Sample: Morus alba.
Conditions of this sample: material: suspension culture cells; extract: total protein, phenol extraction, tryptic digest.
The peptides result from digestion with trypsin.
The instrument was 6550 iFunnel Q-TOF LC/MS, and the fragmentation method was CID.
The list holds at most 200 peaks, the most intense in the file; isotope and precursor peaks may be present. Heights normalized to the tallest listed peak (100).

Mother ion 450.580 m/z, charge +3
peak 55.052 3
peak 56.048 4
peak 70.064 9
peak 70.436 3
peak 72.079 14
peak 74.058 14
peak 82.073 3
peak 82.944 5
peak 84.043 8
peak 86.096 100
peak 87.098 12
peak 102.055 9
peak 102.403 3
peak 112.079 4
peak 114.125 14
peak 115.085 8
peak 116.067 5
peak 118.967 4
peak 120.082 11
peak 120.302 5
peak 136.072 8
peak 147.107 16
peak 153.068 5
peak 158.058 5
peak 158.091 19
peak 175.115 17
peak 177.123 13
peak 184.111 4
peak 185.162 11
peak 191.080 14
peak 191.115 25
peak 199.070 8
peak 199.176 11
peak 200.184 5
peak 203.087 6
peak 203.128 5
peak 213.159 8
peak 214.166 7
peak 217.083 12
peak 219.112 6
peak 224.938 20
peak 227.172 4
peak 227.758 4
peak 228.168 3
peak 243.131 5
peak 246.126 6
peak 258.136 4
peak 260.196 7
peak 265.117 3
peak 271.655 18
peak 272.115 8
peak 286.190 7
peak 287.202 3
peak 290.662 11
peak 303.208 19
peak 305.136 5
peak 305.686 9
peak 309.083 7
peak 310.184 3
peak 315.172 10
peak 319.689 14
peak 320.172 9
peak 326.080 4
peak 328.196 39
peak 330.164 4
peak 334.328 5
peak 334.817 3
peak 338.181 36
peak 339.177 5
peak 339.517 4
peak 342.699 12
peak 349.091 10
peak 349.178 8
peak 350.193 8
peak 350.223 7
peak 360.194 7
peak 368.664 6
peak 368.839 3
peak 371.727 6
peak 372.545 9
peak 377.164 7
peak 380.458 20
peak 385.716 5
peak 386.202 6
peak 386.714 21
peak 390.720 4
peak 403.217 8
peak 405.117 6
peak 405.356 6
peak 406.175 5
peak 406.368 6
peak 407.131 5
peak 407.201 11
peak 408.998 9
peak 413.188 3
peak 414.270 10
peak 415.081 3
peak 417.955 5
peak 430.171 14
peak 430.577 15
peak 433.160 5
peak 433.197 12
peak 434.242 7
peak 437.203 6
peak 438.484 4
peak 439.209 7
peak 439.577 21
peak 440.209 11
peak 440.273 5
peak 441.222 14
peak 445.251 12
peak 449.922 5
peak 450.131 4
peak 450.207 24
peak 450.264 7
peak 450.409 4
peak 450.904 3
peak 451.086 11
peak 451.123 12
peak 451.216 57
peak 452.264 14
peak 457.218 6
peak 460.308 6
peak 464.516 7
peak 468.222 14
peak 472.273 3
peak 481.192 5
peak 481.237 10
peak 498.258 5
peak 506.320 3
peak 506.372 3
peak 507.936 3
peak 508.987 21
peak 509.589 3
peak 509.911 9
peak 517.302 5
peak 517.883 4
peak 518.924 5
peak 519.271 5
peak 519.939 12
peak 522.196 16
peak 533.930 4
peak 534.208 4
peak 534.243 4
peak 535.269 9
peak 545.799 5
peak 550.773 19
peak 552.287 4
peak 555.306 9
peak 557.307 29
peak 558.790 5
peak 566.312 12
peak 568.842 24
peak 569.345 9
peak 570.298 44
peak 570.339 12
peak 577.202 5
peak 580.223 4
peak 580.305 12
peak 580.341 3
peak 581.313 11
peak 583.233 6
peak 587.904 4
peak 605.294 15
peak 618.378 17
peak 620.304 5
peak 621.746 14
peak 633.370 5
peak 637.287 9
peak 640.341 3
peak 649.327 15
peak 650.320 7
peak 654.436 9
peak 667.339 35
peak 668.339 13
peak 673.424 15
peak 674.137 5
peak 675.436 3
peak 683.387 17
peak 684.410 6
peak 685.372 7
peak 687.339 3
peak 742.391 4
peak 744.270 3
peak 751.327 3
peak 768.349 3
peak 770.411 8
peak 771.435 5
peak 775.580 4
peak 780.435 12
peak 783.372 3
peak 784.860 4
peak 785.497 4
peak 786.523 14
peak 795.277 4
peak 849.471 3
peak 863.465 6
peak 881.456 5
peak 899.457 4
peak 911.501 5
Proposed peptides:
#1 AFHTILSEIYR - 0.99
Modifications: none
Elemental formula: C63H96N16O17
Calculated mass: 1348.7139 Da
Matched intensity: 27%
Backbone bonds with an ion: 7 of 10
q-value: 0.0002
Measured neutral mass: 1348.718 Da
Residues whose order the peaks leave open: A1-F2, H3-T4, Y10-R11
Peaks accounted for: 338.18 = y2, 580.31 = y4, 290.66 = y4(2+), 667.34 = y5, 780.44 = y6, 390.72 = y6(2+), 566.31 = y9(2+), 219.11 = b2, 457.22 = b4, 570.30 = b5, 683.39 = b6, 770.41 = b7, 385.72 = b7(2+), 899.46 = b8, 158.09 = y1-NH3, 320.17 = y2-H2O, 434.24 = y3-NH3, 649.33 = y5-H2O, 650.32 = y5-NH3, 557.31 = y9-H2O(2+), 439.21 = b4-H2O, 552.29 = b5-H2O, 881.46 = b8-H2O, 441.22 = b8-H2O(2+), 191.12 = a2, 330.16 = int(LSE), 84.04 = immonium E-H2O, 86.10 = immonium L/I, 102.06 = immonium E, 120.08 = immonium F, 87.10 = immonium L/I 13C, 668.34 = y5 13C